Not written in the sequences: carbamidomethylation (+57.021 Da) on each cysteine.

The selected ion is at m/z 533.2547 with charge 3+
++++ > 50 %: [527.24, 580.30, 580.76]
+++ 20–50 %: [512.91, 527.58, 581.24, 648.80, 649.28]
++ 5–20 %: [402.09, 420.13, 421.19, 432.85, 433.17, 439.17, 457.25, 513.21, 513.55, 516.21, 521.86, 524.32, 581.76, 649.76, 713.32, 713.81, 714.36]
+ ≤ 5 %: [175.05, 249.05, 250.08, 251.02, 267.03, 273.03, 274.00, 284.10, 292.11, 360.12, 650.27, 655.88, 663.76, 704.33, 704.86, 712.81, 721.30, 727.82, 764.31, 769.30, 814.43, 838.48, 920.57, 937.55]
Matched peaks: y10++ (580.30); y11++ (648.80); y11+++ (433.17); y12++ (713.32); b4+ (439.17); b6+ (649.28); b3-H2O+ (284.10); prec-H2O+++ (527.24)
Proposed peptide: ATEHPLACRDSQGR (high, 99%)
Modified residues: only the fixed ones
Elemental formula: C63H104N24O23S
Bonds covered: 4 of 13
From protein: Inosine-5'-monophosphate dehydrogenase (guaB, A0A1E7YKA4)
Organism: Acidithiobacillus caldus
Precursor neutral mass: 1596.742 Da
Order taken from the database: A1-T2, P5-L6, A7-R14

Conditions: Sample species: Acidithiobacillus caldus. Conditions of this sample: material: planktonic cells. Cleavage enzyme: trypsin. MS instrument: LTQ Orbitrap Elite. Fragments were measured at unit resolution, so match them within 0.5 m/z.